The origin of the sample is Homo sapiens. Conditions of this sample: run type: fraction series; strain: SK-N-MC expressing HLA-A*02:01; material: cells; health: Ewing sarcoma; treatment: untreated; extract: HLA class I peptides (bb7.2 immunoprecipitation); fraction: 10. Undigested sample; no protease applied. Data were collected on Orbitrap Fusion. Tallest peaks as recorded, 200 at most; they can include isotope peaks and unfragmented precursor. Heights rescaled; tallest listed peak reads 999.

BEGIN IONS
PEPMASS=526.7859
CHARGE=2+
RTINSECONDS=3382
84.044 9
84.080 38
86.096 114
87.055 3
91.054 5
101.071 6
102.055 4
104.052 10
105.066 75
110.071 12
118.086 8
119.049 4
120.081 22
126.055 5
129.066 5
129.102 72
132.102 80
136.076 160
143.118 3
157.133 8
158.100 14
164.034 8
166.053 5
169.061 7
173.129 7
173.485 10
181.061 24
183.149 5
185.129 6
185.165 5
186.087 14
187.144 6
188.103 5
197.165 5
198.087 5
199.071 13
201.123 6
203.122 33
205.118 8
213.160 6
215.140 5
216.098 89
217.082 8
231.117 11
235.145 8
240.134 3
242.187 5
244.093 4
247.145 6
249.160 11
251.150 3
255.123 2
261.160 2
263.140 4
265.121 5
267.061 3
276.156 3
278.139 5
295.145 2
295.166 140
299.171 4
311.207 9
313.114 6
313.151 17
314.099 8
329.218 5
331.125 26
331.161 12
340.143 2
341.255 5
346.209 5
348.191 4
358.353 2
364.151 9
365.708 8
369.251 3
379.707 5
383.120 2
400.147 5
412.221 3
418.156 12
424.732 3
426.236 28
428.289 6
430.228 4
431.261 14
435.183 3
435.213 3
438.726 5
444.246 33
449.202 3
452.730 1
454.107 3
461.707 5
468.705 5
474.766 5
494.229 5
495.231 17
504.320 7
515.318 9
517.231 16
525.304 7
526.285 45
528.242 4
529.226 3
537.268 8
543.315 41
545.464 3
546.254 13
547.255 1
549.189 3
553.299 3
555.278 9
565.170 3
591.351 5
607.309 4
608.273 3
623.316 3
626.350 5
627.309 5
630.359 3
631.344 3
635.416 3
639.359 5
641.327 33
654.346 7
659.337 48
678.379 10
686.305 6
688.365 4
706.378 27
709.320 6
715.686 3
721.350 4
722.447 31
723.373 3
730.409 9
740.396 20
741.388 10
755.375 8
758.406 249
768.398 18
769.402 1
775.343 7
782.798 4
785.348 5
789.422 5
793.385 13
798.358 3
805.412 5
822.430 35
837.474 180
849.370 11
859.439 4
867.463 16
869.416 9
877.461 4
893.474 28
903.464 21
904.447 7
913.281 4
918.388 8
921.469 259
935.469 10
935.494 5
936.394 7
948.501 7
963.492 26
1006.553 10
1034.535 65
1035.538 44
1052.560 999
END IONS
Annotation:
84.044 → Imm-Q-NH3
84.080 → Imm-K-NH3
86.096 → Imm-L/I
101.071 → Imm-Q
132.102 → y1
136.076 → Imm-Y
185.165 → LV-CO internal
188.103 → a2
198.087 → b2-H2O
199.071 → b2-NH3
213.160 → LV internal
216.098 → b2
235.145 → VY-CO internal
242.187 → KL internal
244.093 → QD internal
263.140 → VY internal
295.166 → y2
311.207 → SKL-H2O internal
313.114 → b3-H2O
313.151 → DSK-H2O internal
314.099 → b3-NH3
329.218 → SKL internal
331.125 → b3
331.161 → DSK internal
341.255 → KLV internal
379.707 → b7++
400.147 → b4-H2O
418.156 → b4
428.289 → SKLV internal
444.246 → DSKL internal
504.320 → KLVY internal
529.226 → b5-NH3
546.254 → b5
547.255 → b5 isotope
631.344 → a6
635.416 → y5
641.327 → b6-H2O
659.337 → b6
722.447 → y6
730.409 → a7
740.396 → b7-H2O
758.406 → b7
837.474 → y7
893.474 → a8
903.464 → b8-H2O
904.447 → b8-NH3
921.469 → b8
948.501 → y8-NH3
1052.560 → parent
Peptide matches:
  SQDSKLVYI	very high
Formula: C47H77N11O16 | Monoisotopic mass: 1051.5550 Da | Error: +2.2 ppm | Intensity explained: 70% | Backbone bonds with an ion: 7 of 8 | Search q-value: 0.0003 | Neutral mass: 1051.557 Da | Residues the ladder does not order: S1-Q2